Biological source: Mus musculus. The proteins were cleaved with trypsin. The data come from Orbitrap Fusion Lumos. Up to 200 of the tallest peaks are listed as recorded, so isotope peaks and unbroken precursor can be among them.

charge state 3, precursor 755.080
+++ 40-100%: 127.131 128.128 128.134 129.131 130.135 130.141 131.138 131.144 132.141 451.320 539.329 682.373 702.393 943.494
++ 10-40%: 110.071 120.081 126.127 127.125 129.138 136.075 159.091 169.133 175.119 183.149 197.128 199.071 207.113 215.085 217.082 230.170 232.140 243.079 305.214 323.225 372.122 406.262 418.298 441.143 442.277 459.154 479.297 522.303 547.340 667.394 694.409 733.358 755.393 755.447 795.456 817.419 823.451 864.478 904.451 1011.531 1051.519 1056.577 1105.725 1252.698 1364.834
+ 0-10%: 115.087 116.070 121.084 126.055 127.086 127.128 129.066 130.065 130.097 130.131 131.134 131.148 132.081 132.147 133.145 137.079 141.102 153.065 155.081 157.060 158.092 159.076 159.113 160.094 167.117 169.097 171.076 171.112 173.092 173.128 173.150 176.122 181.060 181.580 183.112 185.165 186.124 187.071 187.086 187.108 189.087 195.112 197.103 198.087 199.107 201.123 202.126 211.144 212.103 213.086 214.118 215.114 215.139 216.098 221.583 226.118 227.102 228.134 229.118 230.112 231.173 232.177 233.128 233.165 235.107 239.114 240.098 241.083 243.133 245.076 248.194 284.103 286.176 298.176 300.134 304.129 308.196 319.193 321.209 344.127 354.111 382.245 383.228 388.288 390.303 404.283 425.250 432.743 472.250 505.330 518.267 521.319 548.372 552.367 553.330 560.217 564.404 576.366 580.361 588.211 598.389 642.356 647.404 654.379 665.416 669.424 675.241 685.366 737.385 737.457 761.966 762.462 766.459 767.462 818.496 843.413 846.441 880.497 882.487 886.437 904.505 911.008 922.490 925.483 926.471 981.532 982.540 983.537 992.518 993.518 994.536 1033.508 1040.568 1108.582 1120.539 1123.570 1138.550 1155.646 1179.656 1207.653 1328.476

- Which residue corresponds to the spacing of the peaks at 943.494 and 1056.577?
  A residue mass of 113.084, that of leucine or isoleucine (L/I), matches the observed gap of 113.083.

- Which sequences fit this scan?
    (+304.21)-TFEISEPVIPLSQSQQR, 99%

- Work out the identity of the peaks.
  120.081 immonium F, 121.084 immonium F isotope, 126.127 reporter, 127.125 reporter, 127.128 reporter, 127.131 reporter, 128.128 reporter, 128.134 reporter, 129.131 reporter, 129.138 reporter, 130.131 reporter, 130.135 reporter, 130.141 reporter, 131.134 reporter, 131.138 reporter, 131.144 reporter, 131.148 reporter, 132.141 reporter, 132.147 reporter, 133.145 reporter, 158.092 y1-NH3, 175.119 y1, 176.122 y1 isotope, 298.176 int(PLS), 305.214 intact tag, 406.262 b1, 472.250 y8++, 518.267 y4, 553.330 b2, 654.379 a3, 682.373 b3, 733.358 y6, 767.462 a4, 795.456 b4, 846.441 y7, 864.478 b5-H2O, 882.487 b5, 925.483 y8-H2O, 926.471 y8-NH3, 943.494 y8, 983.537 a6, 993.518 b6-H2O, 1011.531 b6, 1056.577 y9, 1108.582 b7, 1155.646 y10, 1179.656 a8, 1207.653 b8, 1252.698 y11

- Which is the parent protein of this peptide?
  Non-structural maintenance of chromosomes element 4 (Nsmce4a, G3XA30), residues 362 to 378.